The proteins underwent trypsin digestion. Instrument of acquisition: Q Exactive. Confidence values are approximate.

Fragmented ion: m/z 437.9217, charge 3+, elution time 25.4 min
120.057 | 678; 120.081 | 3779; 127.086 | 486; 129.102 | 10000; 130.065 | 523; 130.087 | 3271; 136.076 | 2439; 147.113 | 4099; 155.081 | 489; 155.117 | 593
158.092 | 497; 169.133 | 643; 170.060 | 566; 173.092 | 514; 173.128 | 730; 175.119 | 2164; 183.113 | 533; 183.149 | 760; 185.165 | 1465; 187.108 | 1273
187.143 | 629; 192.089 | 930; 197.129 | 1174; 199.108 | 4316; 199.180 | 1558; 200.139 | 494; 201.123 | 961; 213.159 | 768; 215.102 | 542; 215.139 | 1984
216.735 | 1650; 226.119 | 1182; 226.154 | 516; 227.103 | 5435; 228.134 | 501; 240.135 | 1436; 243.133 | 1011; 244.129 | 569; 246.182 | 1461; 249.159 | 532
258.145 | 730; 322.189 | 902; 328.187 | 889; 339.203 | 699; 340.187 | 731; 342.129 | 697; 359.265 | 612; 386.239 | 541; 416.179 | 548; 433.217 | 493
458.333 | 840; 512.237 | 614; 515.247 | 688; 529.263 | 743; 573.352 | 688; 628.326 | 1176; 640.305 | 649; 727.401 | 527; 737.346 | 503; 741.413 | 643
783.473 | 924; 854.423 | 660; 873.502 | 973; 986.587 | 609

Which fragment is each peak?
  147.113 y_1
  246.182 y_2
  359.265 y_3
  458.333 y_4
  873.502 y_8
  986.587 y_9
  197.129 b_2
  854.423 b_8
  129.102 y_1-H2O
  130.087 y_1-NH3
  169.133 a_2

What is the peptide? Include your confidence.
1) VPEIGDKDVLVK (prob. 0.99)

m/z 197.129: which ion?
The m/z 197.129 peak is b_2, meaning the first 2 residues (VP), charge 1+.

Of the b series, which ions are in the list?
b2 and b8.

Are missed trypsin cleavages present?
Uncut after K7; total 1.